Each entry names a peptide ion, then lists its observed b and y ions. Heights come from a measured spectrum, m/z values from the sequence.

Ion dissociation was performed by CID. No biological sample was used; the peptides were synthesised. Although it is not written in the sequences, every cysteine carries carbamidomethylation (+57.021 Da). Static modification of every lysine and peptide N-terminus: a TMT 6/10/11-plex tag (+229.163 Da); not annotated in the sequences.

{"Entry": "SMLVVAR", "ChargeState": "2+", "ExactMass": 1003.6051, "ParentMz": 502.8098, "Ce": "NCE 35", "peaks": [
  {"mz": 175.12, "intensity": 30, "ann": "y1"},
  {"mz": 246.16, "intensity": 3, "ann": "y2"},
  {"mz": 317.20, "intensity": 11, "ann": "b1"},
  {"mz": 345.22, "intensity": 5, "ann": "y3"},
  {"mz": 444.29, "intensity": 8, "ann": "y4"},
  {"mz": 448.24, "intensity": 14, "ann": "b2"},
  {"mz": 557.38, "intensity": 13, "ann": "y5"},
  {"mz": 561.33, "intensity": 44, "ann": "b3"},
  {"mz": 660.40, "intensity": 100, "ann": "b4"},
  {"mz": 688.42, "intensity": 17, "ann": "y6"},
  {"mz": 759.46, "intensity": 72, "ann": "b5"},
  {"mz": 830.50, "intensity": 46, "ann": "b6"}
]}

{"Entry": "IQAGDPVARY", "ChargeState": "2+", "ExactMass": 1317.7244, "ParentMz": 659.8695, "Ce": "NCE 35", "peaks": [
  {"mz": 343.25, "intensity": 5, "ann": "b1"},
  {"mz": 424.72, "intensity": 3, "ann": "y8++"},
  {"mz": 471.31, "intensity": 4, "ann": "b2"},
  {"mz": 542.35, "intensity": 2, "ann": "b3"},
  {"mz": 569.33, "intensity": 4, "ann": "b9++"},
  {"mz": 599.37, "intensity": 1, "ann": "b4"},
  {"mz": 605.34, "intensity": 98, "ann": "y5"},
  {"mz": 714.40, "intensity": 100, "ann": "b5"},
  {"mz": 777.39, "intensity": 1, "ann": "y7"},
  {"mz": 848.43, "intensity": 2, "ann": "y8"},
  {"mz": 910.52, "intensity": 2, "ann": "b7"},
  {"mz": 976.48, "intensity": 4, "ann": "y9"},
  {"mz": 981.56, "intensity": 1, "ann": "b8"}
]}

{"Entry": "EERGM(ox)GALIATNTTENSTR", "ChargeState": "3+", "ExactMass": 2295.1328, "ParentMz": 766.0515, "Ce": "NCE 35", "peaks": [
  {"mz": 477.24, "intensity": 2, "ann": "y4"},
  {"mz": 545.28, "intensity": 2, "ann": "b8++"},
  {"mz": 601.82, "intensity": 2, "ann": "b9++"},
  {"mz": 606.28, "intensity": 1, "ann": "y5"},
  {"mz": 637.34, "intensity": 2, "ann": "b10++"},
  {"mz": 687.87, "intensity": 1, "ann": "b11++"},
  {"mz": 707.33, "intensity": 2, "ann": "y6"},
  {"mz": 744.89, "intensity": 100, "ann": "b12++"},
  {"mz": 808.38, "intensity": 2, "ann": "y7"},
  {"mz": 910.46, "intensity": 2, "ann": "b15++"},
  {"mz": 922.42, "intensity": 2, "ann": "y8"},
  {"mz": 969.47, "intensity": 1, "ann": "y18++"},
  {"mz": 1023.47, "intensity": 3, "ann": "y9"},
  {"mz": 1094.51, "intensity": 3, "ann": "y10"}
]}